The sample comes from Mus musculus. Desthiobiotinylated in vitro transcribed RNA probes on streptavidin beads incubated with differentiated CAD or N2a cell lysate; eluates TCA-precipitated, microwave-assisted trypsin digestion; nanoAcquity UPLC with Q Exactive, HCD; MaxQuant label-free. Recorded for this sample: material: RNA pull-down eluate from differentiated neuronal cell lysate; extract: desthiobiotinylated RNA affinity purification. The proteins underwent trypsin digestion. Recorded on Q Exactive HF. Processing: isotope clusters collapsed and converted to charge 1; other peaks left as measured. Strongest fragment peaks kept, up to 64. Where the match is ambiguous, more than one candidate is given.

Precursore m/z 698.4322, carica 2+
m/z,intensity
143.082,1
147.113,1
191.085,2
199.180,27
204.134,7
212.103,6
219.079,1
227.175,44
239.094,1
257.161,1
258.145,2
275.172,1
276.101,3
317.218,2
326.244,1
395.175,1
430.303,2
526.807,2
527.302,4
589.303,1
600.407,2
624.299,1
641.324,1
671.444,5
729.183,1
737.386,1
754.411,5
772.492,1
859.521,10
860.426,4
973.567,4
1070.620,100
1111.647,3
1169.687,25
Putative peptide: LIVPNSTAGLIIGK (50%) / IIVPNSTAGLIIGK (50%)
The I/L forms fit the peaks equally well.
Peak labels for the leading candidate: y1 at 147.113; a2 at 199.180; y2 at 204.134; int. PN at 212.103; b2 at 227.175; y3 at 317.218; b3 at 326.244; y4 at 430.303; y11-H2O++ at 526.807; y11-NH3++ at 527.302; y6 at 600.407; y7 at 671.444; y8 at 772.492; y9 at 859.521; y10 at 973.567; y11 at 1070.620; y12 at 1169.687